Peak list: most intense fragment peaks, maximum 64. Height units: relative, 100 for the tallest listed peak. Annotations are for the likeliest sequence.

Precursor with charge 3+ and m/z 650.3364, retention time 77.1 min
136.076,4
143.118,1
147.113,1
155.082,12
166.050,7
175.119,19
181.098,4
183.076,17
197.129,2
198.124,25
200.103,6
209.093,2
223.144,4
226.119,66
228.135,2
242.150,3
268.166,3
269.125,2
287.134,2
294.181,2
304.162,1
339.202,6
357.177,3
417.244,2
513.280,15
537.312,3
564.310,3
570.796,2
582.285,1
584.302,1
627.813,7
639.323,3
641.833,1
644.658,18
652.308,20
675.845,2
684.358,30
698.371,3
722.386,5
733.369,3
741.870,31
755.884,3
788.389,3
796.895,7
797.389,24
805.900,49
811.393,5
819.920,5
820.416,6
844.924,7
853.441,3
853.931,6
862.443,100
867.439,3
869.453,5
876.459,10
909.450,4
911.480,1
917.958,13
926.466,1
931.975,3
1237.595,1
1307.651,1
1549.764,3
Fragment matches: 862.443 [y14(2+)] | 226.119 [b2] | 805.900 [y13(2+)] | 741.870 [y12(2+)] | 684.358 [y11(2+)] | 198.124 [a2] | 797.389 [y13-17(2+)] | 175.119 [y1] | 644.658 [precursor-17(3+)] | 513.280 [y8(2+)] | 917.958 [y15-17(2+)] | 627.813 [y10(2+)] | 796.895 [y13-18(2+)] | 339.202 [b3] | 853.931 [y14-17(2+)] | 722.386 [y6] | 869.453 [y7] | 357.177 [int LQD] | 853.441 [y14-18(2+)] | 242.150 [int QL] | 564.310 [y4] | 287.134 [y2-17] | 417.244 [y3] | 228.135 [int LN] | 675.845 [y11-17(2+)] | 209.093 [b2-17] | 570.796 [y9(2+)] | 582.285 [b5] | 304.162 [y2] | 1237.595 [y10-17] | 926.466 [y15(2+)]
Sequences that fit:
#1 [+26.0157]-AQLQDLNDRFASFIER [0.85]
Calculated mass: 1947.9803 Da | Precursor mass error: +3.6 ppm | Share of listed intensity explained: 75% | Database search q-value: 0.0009

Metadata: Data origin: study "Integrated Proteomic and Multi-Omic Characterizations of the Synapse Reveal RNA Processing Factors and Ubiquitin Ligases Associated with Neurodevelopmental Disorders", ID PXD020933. Organisms in this study: Homo sapiens and Mus musculus. The sample: strain: hiPSC-derived induced neurons; material: induced neurons; time: 3 weeks; extract: postsynaptic density fraction. Digestion of the proteins employed trypsin. The mass spectrometer used was Q Exactive, with HCD as the fragmentation method.